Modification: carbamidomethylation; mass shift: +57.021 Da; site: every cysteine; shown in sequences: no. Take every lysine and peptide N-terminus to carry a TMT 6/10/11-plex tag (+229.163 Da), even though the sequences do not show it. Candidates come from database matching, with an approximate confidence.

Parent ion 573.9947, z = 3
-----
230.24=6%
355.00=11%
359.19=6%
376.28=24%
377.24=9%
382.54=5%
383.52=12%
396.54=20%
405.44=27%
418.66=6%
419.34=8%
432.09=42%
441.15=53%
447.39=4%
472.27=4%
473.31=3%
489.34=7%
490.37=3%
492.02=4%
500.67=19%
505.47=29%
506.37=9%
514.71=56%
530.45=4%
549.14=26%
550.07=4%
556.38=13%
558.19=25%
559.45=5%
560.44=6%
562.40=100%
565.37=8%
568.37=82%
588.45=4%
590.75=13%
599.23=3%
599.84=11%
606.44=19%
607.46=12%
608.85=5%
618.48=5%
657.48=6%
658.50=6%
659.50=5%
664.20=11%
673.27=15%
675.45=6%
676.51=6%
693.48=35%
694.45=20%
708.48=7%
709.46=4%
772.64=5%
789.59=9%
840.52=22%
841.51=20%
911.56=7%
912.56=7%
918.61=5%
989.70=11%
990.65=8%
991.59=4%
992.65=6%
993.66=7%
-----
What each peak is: [(376.28, "y1 +K"), (606.44, "y3 +TE"), (693.48, "y4 +S"), (840.52, "y5 +F"), (911.56, "y6 +A"), (708.48, "b4"), (355.00, "b4(2+)"), (405.44, "b5(2+) +T"), (441.15, "b6(2+) +A"), (514.71, "b7(2+) +F"), (558.19, "b8(2+) +S"), (673.27, "b10(2+) +TE"), (588.45, "y3-H2O"), (675.45, "y4-H2O"), (396.54, "b5-H2O(2+)"), (432.09, "b6-H2O(2+)"), (549.14, "b8-H2O(2+)"), (505.47, "y2 or b7-H2O(2+)"), (568.37, "parent-H2O(3+)"), (377.24, "y1+i"), (694.45, "y4+i"), (709.46, "b4+i")]
Call: ILDHTAFSTEK 99%
Mods: only the fixed ones
Molecular formula: C72[13C]8H128N16[15N]2O23
Theoretical neutral mass: 1718.9609 Da
Mass error: +0.8 ppm
Explained intensity: 58%
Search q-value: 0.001
Protein's organism: Homo sapiens

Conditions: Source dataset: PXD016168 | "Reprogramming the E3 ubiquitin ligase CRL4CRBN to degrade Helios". Sample source (organism): Homo sapiens. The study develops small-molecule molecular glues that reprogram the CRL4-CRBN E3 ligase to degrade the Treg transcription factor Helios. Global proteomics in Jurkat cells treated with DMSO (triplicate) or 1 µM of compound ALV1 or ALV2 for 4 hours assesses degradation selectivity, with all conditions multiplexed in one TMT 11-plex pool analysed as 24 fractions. The sample: run type: fraction series; strain: Jurkat; material: cells; health: T-cell acute lymphoblastic leukemia cell line; time: 4 hours; tmt channels: vehicle (DMSO) x3, ALV1 1 µM, ALV2 1 µM; fraction: 17. The protein sample was treated with trypsin for digestion. Spectra from Orbitrap Fusion Lumos, fragmentation method CID. Fragments were measured at unit resolution, so match them within 0.5 m/z.